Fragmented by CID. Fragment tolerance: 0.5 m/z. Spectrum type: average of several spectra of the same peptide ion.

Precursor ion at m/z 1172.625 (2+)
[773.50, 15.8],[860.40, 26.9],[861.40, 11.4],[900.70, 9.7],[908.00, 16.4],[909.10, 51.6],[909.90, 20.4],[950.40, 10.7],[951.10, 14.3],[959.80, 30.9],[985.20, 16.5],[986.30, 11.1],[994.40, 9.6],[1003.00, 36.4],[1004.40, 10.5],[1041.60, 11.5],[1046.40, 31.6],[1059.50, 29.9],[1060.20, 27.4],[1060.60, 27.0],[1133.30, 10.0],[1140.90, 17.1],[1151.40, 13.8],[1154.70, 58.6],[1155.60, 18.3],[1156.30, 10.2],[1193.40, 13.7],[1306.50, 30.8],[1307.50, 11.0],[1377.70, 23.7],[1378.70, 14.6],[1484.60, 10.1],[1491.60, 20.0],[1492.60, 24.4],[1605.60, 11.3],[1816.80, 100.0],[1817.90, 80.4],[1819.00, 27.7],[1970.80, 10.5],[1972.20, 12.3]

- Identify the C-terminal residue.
  Lysine (K)

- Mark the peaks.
  773.50 = y(9), 860.40 = y(10) +S, 1046.40 = y(12) +GE, 1193.40 = y(13) +M[Oxidation], 1306.50 = y(14) +I, 1377.70 = y(15) +A, 1491.60 = y(16) +N, 1816.80 = y(19) +PDL, 909.10 = y(19)++, 959.80 = y(20)++ +T, 1003.00 = y(21)++ +S, 1059.50 = y(22)++ +I, 1484.60 = b(14), 1970.80 = b(20), 950.40 = b(9)-NH3, 861.40 = y(10) iso1, 1307.50 = y(14) iso1, 1378.70 = y(15) iso1, 1817.90 = y(19) iso1

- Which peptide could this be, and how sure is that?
  1. LIISTPDLNAIM[Oxidation]GESGGATLGAVK 99%